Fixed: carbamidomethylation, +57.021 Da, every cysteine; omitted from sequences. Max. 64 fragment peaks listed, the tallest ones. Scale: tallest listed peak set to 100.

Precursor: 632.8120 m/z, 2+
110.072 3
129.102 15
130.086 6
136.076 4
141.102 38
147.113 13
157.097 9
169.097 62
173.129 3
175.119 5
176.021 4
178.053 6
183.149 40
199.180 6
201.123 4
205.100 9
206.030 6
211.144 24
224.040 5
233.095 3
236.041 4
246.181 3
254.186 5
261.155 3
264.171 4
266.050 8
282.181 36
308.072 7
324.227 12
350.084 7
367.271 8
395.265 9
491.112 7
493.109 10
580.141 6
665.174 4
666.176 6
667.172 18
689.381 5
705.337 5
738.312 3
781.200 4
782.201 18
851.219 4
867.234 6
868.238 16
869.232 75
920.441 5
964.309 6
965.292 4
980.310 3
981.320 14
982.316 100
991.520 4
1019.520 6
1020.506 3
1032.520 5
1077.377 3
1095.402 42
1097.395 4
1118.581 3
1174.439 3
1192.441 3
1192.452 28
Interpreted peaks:
147.113 → y1
261.155 → y2
689.381 → y6
1032.520 → y9
233.095 → b2
129.102 → y1-H2O
130.086 → y1-NH3
205.100 → a2
Match: TMDEVTVEVNK (high)
Elemental formula: C52H89N13O21S; Calculated monoisotopic mass: 1263.6017 Da; Error: +6.1 ppm; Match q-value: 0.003; Precursor neutral mass: 1263.609 Da

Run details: Cleaved with trypsin. Multiply charged fragments may be listed at their singly charged m/z, since the data were charge-deconvoluted.